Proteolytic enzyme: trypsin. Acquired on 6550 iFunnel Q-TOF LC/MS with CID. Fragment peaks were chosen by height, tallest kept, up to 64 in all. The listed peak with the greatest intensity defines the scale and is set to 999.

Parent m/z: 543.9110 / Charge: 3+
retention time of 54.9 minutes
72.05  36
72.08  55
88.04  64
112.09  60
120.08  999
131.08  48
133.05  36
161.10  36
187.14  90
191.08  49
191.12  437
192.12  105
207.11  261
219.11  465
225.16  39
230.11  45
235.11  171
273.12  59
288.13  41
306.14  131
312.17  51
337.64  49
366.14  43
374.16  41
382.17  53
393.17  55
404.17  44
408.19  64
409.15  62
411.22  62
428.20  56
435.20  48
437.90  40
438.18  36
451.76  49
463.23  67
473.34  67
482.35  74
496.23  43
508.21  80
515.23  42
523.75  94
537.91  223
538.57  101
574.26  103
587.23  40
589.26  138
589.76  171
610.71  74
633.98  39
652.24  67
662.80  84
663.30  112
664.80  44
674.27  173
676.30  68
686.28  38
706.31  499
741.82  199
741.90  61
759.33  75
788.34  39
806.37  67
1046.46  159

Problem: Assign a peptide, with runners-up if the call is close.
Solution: FASFMSATLSC(cam)DHR
Confidence in the match: 99%

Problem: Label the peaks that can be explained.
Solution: 88.04 Imm-D | 112.09 Imm-R-NH3 | 120.08 Imm-F | 191.12 a2 | 207.11 int(SF-CO) | 219.11 b2 | 235.11 int(SF) | 288.13 b3-H2O | 306.14 b3 | 312.17 y2 | 337.64 y5++ | 435.20 b4-H2O | 515.23 y9-NH3++ | 523.75 y9++ | 537.91 parent-H2O+++ | 587.23 y4 | 589.26 y10++ | 589.76 y10++ isotope | 662.80 y11++ | 674.27 y5 | 706.31 y12++ | 741.82 y13++ | 1046.46 y9

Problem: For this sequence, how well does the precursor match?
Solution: The calculated value is m/z 543.9098, and the resulting error is +2.2 ppm.

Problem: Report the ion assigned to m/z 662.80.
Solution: m/z 662.80 represents y11++, namely the last 11 residues (FMSATLSCDHR), charge 2+.

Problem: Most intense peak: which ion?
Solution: m/z 120.08 is labelled Imm-F, which refers to the immonium ion of phenylalanine.

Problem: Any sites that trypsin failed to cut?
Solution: No, none.